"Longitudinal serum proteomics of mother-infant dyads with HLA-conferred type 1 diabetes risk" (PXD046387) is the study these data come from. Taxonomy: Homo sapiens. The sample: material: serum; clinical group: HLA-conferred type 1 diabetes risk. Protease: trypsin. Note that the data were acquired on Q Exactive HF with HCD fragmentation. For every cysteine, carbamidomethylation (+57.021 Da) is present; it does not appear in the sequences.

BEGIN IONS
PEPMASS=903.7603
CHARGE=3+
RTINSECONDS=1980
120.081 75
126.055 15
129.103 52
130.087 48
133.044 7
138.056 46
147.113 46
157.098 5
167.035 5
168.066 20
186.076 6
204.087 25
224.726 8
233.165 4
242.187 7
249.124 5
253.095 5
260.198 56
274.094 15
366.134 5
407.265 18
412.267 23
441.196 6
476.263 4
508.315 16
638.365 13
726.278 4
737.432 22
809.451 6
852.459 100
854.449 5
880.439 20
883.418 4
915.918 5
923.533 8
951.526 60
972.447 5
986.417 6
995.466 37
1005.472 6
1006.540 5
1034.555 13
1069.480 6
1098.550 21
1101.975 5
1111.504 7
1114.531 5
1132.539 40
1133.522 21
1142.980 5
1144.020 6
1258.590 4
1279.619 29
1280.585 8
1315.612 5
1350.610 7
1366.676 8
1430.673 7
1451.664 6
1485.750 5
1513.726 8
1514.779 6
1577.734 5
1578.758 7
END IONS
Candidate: (carb)-LVRPEVDVM(ox)CTAFHDNEETFLK (prob. 85%); else another sequence or form (prob. 15%)
PTMs: carbamylation on the N-terminus and oxidation on M9
Calculated mass: 2708.2574 Da
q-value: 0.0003
From protein: Albumin (ALB, P02768)
Neutral mass: 2708.259 Da
Residues the ladder does not order: V2-R3, P4-E5
Matched peaks:
mz,ion
852.459,b7
120.081,Imm-F
951.526,b8
260.198,y2
129.103,a1
130.087,y1-NH3
147.113,y1
1132.539,y9
995.466,y8
1279.619,y10
412.267,b3
737.432,b6
1098.550,b9
880.439,y7
407.265,y3
508.315,y4
638.365,b5
1366.676,b12-CH4SO
923.533,a8
1430.673,b12
133.044,Imm-C(cam)
242.187,y2-H2O
1350.610,y11
441.196,internal PEVD
1451.664,y12
1577.734,b13
253.095,internal HD
249.124,internal TF
972.447,b16 2+
1114.531,y9-H2O
157.098,b1
1142.980,b19-H2O 2+
476.263,b8 2+
1258.590,b10